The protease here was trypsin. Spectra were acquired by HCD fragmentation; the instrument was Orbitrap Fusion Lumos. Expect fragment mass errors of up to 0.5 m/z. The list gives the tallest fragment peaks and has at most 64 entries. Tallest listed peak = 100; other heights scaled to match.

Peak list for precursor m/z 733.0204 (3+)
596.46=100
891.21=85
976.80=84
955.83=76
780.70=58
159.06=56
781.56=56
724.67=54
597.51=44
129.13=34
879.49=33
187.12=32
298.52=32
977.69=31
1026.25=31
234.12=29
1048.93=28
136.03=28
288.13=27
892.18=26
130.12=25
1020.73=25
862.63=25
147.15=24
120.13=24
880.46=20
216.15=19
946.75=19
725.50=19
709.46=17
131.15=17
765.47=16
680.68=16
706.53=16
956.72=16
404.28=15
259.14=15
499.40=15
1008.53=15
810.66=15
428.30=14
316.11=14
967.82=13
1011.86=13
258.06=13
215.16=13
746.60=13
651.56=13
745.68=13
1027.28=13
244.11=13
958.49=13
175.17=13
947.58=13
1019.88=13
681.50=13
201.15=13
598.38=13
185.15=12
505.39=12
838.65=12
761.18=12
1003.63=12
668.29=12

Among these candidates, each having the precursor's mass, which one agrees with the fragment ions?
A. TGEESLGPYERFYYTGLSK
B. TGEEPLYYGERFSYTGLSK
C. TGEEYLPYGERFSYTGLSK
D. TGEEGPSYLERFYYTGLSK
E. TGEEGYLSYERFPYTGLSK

TGEEGYLSYERFPYTGLSK, listed as E. b and y ions matched: 13 for A, 13 for B, 13 for C, 14 for D and 17 for E.

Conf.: near certain
What each peak is:
  120.13 immonium F
  129.13 y1-H2O
  136.03 immonium Y
  147.15 y1
  159.06 b2
  216.15 y2-H2O
  234.12 y2
  288.13 b3
  404.28 y4
  505.39 y5
  668.29 y6
  680.68 y17^3+ or y11^2+
  724.67 y12^2+
  765.47 y7 or b13^2+
  780.70 y13^2+
  862.63 y14^2+
  891.21 y15^2+
  955.83 y16^2+
  1019.88 y17^2+
  1026.25 b18^2+
  1048.93 y18^2+